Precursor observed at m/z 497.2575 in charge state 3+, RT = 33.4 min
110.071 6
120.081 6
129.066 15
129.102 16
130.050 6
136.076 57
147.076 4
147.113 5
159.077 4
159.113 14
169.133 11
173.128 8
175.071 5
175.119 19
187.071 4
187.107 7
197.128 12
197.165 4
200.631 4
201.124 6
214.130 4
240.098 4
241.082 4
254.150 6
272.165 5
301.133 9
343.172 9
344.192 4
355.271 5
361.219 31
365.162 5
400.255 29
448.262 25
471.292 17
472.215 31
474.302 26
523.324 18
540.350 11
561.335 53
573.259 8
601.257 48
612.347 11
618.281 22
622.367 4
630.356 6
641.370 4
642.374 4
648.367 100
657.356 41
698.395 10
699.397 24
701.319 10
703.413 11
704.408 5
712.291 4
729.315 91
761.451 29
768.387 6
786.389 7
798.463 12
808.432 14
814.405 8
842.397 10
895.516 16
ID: RGEEEQLSSLSVR
Chance of being right: 99%
Runners-up: none found
Calculated mass: 1488.7532 Da
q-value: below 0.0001
Organism: Paracoccus denitrificans
Neutral mass: 1488.751 Da
Assignments:
110.071 6 unknown
120.081 6 unknown
129.066 15 unknown
129.102 16 unknown
130.050 6 unknown
136.076 57 unknown
147.076 4 internal SS-CO
147.113 5 unknown
159.077 4 internal GE-CO
159.113 14 internal SV-CO
169.133 11 unknown
173.128 8 internal LS-CO
175.071 5 internal SS
175.119 19 y1
187.071 4 internal GE
187.107 7 internal SV
197.128 12 unknown
197.165 4 unknown
200.631 4 unknown
201.124 6 internal LS
214.130 4 b2
240.098 4 unknown
241.082 4 unknown
254.150 6 unknown
272.165 5 y5-H2O++
301.133 9 b5++
343.172 9 b3
344.192 4 y3-NH3
355.271 5 unknown
361.219 31 y3
365.162 5 b6++
400.255 29 unknown
448.262 25 unknown
471.292 17 unknown
472.215 31 b4
474.302 26 y4
523.324 18 unknown
540.350 11 unknown
561.335 53 y5
573.259 8 a5
601.257 48 b5
612.347 11 unknown
618.281 22 unknown
622.367 4 unknown
630.356 6 y6-H2O
641.370 4 unknown
642.374 4 unknown
648.367 100 y6
657.356 41 unknown
698.395 10 unknown
699.397 24 unknown
701.319 10 a6
703.413 11 unknown
704.408 5 unknown
712.291 4 b6-NH3
729.315 91 b6
761.451 29 y7
768.387 6 unknown
786.389 7 unknown
798.463 12 unknown
808.432 14 unknown
814.405 8 a7
842.397 10 b7
895.516 16 unknown
Likely co-fragmented peptide: KILANYEGEAPGVK, 3+, precursor 496.94. Ions: y1 (147.113), b3 (355.271), y4 (400.255), y5 (471.292), b5 (540.350), y7 (657.356), b6 (703.413)

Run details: The sample was sourced from Paracoccus denitrificans SD1. Experimental condition: material: cells. Proteolysis: trypsin. How were the spectra acquired? On Orbitrap Exploris 480, using HCD.